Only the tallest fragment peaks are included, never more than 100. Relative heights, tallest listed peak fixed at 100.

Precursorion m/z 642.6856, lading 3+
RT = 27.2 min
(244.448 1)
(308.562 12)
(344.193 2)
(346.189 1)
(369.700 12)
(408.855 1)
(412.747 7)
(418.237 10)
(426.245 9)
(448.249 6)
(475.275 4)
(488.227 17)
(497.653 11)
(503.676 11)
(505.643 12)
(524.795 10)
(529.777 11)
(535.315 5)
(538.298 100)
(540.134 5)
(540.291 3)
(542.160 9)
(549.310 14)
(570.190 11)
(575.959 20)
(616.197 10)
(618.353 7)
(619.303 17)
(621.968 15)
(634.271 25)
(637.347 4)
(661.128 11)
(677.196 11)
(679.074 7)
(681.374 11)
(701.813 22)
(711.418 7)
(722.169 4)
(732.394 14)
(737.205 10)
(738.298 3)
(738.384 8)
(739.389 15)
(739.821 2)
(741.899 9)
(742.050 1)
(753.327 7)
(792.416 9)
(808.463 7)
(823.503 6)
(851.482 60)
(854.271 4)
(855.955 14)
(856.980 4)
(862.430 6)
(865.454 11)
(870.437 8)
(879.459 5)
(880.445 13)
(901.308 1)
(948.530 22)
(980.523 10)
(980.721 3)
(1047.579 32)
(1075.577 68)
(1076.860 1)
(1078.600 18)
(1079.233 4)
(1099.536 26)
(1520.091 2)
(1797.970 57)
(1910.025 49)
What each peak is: y4+ 418.237, y6+ 618.353, y7+ 732.394, y8+ 879.459, y10+ 1075.577, y10++ 538.298, y18+ 1797.970, b7+ 681.374, b8+ 738.384, b8++ 369.700, b9+ 851.482, b9++ 426.245, b10+ 948.530, y8-NH3+ 862.430, y10-NH3++ 529.777
Suggested sequence: KGGSTHLGLPVFNTVAEAK (secure, 99%)
Mods: none; Theoretical neutral mass: 1925.0371 Da; Share of listed intensity explained: 42%; Measured neutral mass: 1925.035 Da; Order not fixed by the main ion series: G2-L7, T14-V15, A16-K19

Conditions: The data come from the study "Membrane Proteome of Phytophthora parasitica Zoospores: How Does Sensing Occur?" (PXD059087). The origin of the sample is Phytophthora nicotianae. Recorded for this sample: material: zoospore cell body membrane fraction; time: zoospore stage; medium: V8 liquid medium, then 2% water agar for 7 days, zoospores released in water; extract: membrane-enriched (Mem-PER), SDS-PAGE gel band in-gel tryptic digest. Proteins were digested with trypsin. Acquisition instrument: timsTOF Pro.